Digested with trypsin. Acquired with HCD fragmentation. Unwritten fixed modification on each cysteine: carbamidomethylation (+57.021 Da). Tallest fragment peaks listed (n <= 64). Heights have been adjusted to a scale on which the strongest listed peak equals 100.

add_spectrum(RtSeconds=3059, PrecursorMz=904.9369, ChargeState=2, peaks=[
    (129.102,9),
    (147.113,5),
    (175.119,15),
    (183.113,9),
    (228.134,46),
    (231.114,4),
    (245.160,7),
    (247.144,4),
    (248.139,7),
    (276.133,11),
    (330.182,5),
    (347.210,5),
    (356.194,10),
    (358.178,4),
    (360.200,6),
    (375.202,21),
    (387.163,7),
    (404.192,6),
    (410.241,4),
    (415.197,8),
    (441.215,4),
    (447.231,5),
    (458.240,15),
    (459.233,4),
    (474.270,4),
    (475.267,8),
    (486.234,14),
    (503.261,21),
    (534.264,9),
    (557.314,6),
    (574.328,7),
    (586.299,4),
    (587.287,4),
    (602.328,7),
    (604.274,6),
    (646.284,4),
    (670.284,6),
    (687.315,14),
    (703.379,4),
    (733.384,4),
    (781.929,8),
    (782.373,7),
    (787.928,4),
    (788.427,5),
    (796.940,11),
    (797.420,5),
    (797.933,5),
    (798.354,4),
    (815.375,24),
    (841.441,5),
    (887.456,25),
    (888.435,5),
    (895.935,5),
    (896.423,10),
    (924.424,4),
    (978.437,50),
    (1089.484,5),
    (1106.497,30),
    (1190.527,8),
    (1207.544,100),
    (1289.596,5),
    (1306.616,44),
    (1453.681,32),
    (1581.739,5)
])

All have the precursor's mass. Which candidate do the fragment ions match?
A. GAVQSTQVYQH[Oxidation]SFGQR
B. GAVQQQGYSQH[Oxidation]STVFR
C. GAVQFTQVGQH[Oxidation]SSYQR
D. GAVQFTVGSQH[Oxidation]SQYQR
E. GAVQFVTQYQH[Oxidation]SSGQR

Option E. Tally of matched b and y ions: 6 for A, 5 for B, 8 for C, 9 for D and 18 for E.

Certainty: 0.90
Annotation:
1207.54	y10
978.44	y8
228.13	b3
1306.62	y11
1453.68	y12
1106.50	y9
815.38	y7
375.20	internal VQF
503.26	b5
175.12	y1
486.23	b5-NH3
687.32	y6
276.13	internal QF
896.42	parent-NH3^2
356.19	b4
534.26	y5
475.27	a5
1190.53	y10-NH3
602.33	b6
782.37	y13-H2O^2
248.14	internal QF-CO
670.28	y6-NH3
604.27	y10^2
360.20	y3
895.94	parent-H2O^2
447.23	y4
1289.60	y11-NH3
1581.74	y13
247.14	internal FV
798.35	y7-NH3
703.38	b7
474.27	internal VQFV